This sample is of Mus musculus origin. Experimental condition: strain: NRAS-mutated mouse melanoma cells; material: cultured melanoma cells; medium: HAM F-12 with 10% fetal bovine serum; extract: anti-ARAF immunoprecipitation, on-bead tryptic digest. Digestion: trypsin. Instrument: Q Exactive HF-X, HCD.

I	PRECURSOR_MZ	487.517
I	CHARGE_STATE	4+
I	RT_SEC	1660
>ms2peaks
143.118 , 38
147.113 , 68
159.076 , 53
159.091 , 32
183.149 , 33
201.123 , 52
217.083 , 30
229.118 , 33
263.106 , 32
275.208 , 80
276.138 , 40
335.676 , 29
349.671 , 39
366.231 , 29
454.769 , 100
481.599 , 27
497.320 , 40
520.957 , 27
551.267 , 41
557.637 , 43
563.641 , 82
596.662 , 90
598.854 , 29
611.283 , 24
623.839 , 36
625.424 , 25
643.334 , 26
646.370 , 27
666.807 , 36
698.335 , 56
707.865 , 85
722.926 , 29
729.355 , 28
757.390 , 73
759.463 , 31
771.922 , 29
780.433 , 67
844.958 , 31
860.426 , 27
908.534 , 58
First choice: RHEQFMPIPADKRPPK 0.90
Mods: none; Chemical formula: C87H139N27O22S; Calculated mass: 1946.0309 Da; Bonds covered: 6 of 15; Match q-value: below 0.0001; Species: Mus musculus; Observed mass: 1946.039 Da; Order not shown by the fragments: R1-Q4, M6-I8, P9-D11, R13-P15
Assigned peaks: 147.113 [y1], 276.138 [b4^2+], 349.671 [b5^2+], 454.769 [y8^2+], 497.320 [y4], 551.267 [b4], 625.424 [y5], 698.335 [b5], 908.534 [y8]